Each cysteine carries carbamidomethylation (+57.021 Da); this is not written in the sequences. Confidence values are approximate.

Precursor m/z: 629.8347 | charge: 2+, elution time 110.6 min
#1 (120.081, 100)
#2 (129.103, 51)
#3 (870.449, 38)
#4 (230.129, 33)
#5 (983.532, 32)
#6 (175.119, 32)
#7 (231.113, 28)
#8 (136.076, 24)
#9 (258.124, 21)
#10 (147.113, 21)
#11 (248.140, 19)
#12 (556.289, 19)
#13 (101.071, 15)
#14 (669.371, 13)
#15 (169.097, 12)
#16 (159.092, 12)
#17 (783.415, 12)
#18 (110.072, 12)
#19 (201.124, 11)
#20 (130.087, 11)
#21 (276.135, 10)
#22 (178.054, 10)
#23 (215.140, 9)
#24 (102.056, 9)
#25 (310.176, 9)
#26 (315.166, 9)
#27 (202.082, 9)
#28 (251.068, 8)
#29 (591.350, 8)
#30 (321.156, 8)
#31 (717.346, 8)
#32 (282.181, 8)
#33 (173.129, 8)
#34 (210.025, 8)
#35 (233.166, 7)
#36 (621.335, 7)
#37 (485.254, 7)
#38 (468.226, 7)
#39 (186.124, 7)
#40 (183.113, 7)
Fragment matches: y1 +R 175.119 | y3 +FY 485.254 | y4 +A 556.289 | y5 +L 669.371 | y6 +N 783.415 | y7 +S 870.449 | y8 +L 983.532 | b2 +QF 276.135 | y2-17 321.156 | y3-17 468.226 | b2-18 258.124 | a1 101.071 | a2 248.140 | int. LS-28 173.129 | int. LS-18 183.113 | int. LS 201.124 | int. SN 202.082 | int. LSN 315.166 | immonium F 120.081 | immonium Y 136.076
Ranking:
- QFLSNLAFYR - 0.99
Mass error: +3.4 ppm
Matched intensity: 59%
Bonds covered: 7 of 9
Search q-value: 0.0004
Residues the ladder does not order: Q1-F2, F8-Y9

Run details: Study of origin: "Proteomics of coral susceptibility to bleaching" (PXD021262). Recorded for this sample: organism: Montipora capitata; material: coral tissue and skeletal matrix. The digest was prepared with trypsin. Peptides were fragmented with HCD and the spectra were recorded on Q Exactive.